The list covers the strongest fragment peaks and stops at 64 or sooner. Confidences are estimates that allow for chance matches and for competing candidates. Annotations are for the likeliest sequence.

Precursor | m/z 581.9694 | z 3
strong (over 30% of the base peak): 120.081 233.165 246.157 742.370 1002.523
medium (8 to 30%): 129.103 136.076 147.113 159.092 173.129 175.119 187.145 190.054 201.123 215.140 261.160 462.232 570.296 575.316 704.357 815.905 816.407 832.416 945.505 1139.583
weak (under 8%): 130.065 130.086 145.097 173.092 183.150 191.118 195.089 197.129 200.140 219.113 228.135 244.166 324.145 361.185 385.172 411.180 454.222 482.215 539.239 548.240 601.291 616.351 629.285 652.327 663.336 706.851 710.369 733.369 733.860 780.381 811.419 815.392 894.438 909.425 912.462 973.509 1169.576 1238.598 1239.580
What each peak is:
120.081: imm F
233.165: a2
246.157: y2
1002.523: y9
742.370: b6
261.160: b2
570.296: y10++
175.119: y1
159.092: imm W
816.407: y14++ M+1
832.416: y7
1139.583: y10
815.905: y14++
462.232: y4
575.316: y5
704.357: y6
187.145: internal-LT-CO
945.505: y8
215.140: internal-LT
706.851: y12++
482.215: internal-ASWH
191.118: internal-FA-CO
324.145: internal-WH
197.129: internal-LT-H2O
733.369: y13-H2O++
1169.576: b10
733.860: y13-NH3++
219.113: internal-FA
663.336: y11++
361.185: y3
195.089: internal-HG
815.392: y7-NH3
411.180: internal-SWH
Candidate peptides:
1. LFASWHGLQELTDAR	0.99
Formula: C79H118N22O23 | Error: +7.1 ppm | Explained intensity: 74% | Bond coverage: 14 of 14 | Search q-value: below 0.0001 | Protein's organism: Mus musculus | Order not fixed by the main ion series: none

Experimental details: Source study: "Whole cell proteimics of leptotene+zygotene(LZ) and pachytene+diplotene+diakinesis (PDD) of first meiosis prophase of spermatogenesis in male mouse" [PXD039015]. The analysed material came from Mus musculus. Enzyme used for proteolysis: trypsin. Instrument = Q Exactive Plus; fragmentation = HCD.